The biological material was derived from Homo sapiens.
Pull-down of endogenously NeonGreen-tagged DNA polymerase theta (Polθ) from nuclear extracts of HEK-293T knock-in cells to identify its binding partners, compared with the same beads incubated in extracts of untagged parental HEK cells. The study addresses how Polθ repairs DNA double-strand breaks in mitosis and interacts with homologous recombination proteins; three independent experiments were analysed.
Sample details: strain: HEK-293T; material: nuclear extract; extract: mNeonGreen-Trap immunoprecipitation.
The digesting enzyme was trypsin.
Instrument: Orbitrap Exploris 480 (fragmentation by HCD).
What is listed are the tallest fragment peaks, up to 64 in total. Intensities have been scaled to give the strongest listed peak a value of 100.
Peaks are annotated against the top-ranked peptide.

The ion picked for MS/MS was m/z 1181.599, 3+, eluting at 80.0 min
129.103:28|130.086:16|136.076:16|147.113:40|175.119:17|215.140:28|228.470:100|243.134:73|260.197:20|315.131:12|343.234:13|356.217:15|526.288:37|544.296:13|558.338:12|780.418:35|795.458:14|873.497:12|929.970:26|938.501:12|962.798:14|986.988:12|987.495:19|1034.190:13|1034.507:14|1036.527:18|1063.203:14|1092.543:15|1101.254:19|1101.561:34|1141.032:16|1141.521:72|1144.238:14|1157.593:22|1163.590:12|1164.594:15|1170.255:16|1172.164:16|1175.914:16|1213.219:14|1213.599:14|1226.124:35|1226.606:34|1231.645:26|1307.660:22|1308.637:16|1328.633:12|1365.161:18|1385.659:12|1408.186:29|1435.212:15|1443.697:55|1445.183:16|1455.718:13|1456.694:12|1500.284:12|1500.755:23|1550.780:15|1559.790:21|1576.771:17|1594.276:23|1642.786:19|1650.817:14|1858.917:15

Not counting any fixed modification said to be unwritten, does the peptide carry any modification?
No.

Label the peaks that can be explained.
y1-18 = 129.10 | y1-17 = 130.09 | immonium Y = 136.08 | y1 = 147.11 | a2 = 215.14 | b2 = 243.13 | y2 = 260.20 | b3 = 356.22 | b5-18 = 526.29 | b5 = 544.30 | y9^2+ = 558.34 | y14^2+ = 780.42 | y17^2+ = 929.97 | y18^2+ = 986.99 | y18^2+ iso1 = 987.50 | y19^2+ = 1036.53 | b10 = 1092.54 | y21^2+ = 1157.59 | precursor-17^3+ = 1175.91 | y22^2+ = 1226.12 | y23^2+ = 1307.66 | y25^2+ = 1408.19 | y26-17^2+ = 1435.21 | y26^2+ = 1443.70 | y28^2+ = 1550.78 | b29^2+ = 1576.77 | y29^2+ = 1594.28 | y30^2+ = 1650.82 | y17 = 1858.92

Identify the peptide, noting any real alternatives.
#1 IEISTIASNYHLEVNPSDAGNSDRVVIQEMLK [very strong, 99%]

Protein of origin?
Replication factor C subunit 3 (RFC3, P40938), residues 82 to 113.

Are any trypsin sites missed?
1 skipped, after R24.

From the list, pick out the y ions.
y1, y2, y9, y14, y17, y18, y19, y21, y22, y23, y25, y26, y28, y29 and y30.